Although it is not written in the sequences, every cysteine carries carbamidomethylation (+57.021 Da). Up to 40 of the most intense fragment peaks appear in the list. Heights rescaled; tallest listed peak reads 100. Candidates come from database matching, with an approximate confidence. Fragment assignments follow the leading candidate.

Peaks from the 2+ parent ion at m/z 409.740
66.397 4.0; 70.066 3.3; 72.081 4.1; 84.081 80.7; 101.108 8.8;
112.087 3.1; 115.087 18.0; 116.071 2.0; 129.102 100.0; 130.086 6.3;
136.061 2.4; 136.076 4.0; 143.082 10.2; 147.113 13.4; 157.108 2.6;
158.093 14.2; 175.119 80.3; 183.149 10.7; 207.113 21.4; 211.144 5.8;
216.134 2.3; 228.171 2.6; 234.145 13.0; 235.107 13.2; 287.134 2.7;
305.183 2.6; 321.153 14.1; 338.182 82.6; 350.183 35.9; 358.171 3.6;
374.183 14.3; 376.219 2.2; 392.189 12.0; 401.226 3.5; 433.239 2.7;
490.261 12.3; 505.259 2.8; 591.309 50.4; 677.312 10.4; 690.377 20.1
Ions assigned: {"y1": 147.113, "y2": 234.145, "y3": 305.183, "y4": 376.219, "y5": 433.239, "y6": 490.261, "y7": 591.309, "y8": 690.377, "b2": 228.171, "y1-H2O": 129.102, "y1-NH3": 130.086, "y2-H2O": 216.134, "b2-NH3": 211.144, "a1": 101.108, "parent-NH3^2+": 401.226, "internal TGGA": 287.134, "immonium V": 72.081, "immonium K-NH3": 84.081}
Peptide matches:
  KVTGGAASK (0.99)
Mods: none | Explained intensity: 48% | Protein match: Large ribosomal subunit protein uL29 (Rpl35, Q6ZWV7) | Termini: one end was not made by the enzyme | Residues whose order the peaks leave open: none

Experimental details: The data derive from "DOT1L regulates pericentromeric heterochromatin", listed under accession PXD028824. This sample is of Mus musculus origin. Conditions of this sample: material: embryonic stem cells. Cleaved with trypsin. Measurements were performed with Q Exactive Plus as the instrument.